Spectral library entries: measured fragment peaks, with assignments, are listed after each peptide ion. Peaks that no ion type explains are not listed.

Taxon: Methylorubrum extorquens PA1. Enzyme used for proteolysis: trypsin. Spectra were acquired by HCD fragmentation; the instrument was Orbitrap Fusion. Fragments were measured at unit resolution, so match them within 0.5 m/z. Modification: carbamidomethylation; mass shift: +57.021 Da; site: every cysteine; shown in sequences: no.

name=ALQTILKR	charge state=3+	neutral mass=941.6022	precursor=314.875
         m/e          int   assignment
======================================
      157.11          100  a2 or y1-18
      175.06           94           y1
      185.13           26           b2
      265.41           18       y4(2+)
      286.14           16        y2-17
      303.20           58           y2
      416.27           90           y3
      417.16           22   y3 isotope
      529.39           51           y4
      530.34           17   y4 isotope
      630.39           58           y5
      631.46           19   y5 isotope
Chance of being right: 99%

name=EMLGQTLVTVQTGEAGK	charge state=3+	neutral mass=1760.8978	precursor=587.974
         m/e          int   assignment
======================================
      204.13           17           y2
      233.08           25           a2
      261.07           22           b2
      275.08           32           y3
      356.25           35        b3-18
      461.25           37           y5
      562.30          100           y6
      642.25           56 b6-18 or b12-18(2+)
      660.43           34           b6
      690.35           93           y7
      691.21           17   y7 isotope
      789.53           55           y8
      890.51           92           y9
      891.45           20   y9 isotope
      989.55           21          y10
Chance of being right: 99%

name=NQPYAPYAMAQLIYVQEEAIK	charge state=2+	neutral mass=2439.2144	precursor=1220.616
         m/e          int   assignment
======================================
      136.08           17   immonium Y
      226.20           60        b2-17
      243.15          100           b2
      323.03           16        b3-17
      331.35           29           y3
      340.21           49           b3
      460.20           18           y4
      486.23           23        b4-17
      503.06           29           b4
      556.35           17        b5-18
      557.28           62        b5-17
      574.26           74           b5
      575.20           23   b5 isotope
      717.50           29           y6
      816.43           17  y7 or b7-18
      934.41           41      y16(2+)
      979.62           58           y8
      980.50           23   y8 isotope
     1092.63           58           y9
     1205.64           16          y10
     1333.83           18          y11
     1404.71           30          y12
     1405.87           27  y12 isotope
     1607.81           16       b14-17
     1867.11           42          y16
     1867.92           25  y16 isotope
Chance of being right: 99%

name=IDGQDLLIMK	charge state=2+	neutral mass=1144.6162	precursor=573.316
         m/e          int   assignment
======================================
      129.20           19        y1-18
      147.16           33           y1
      201.09          100           a2
      229.14           68           b2
      278.17           54           y2
      391.36           36           y3
      396.25           16        b4-18
      486.44           10        y4-18
      504.37           43           y4
      564.47           11     p-18(2+)
      617.50           33           y5
      642.40           17           b6
      732.50           57           y6
      860.61           18           y7
      917.55           76           y8
      918.59           18   y8 isotope
     1032.65           79           y9
     1033.73           29   y9 isotope
Chance of being right: 99%

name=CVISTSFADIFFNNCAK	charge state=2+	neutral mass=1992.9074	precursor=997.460
         m/e          int   assignment
======================================
      120.25           12   immonium F
      129.24            8        y1-18
      232.20          100           a2
      260.05           99           b2
      373.17           38           b3
      374.23           11   b3 isotope
      442.23           12        b4-18
      492.41           11           y4
      606.36           12           y5
      753.45           30           y6
      900.51           36           y7
      901.70            9   y7 isotope
     1013.58           20           y8
     1014.68           10   y8 isotope
     1128.59           23           y9
Chance of being right: 99%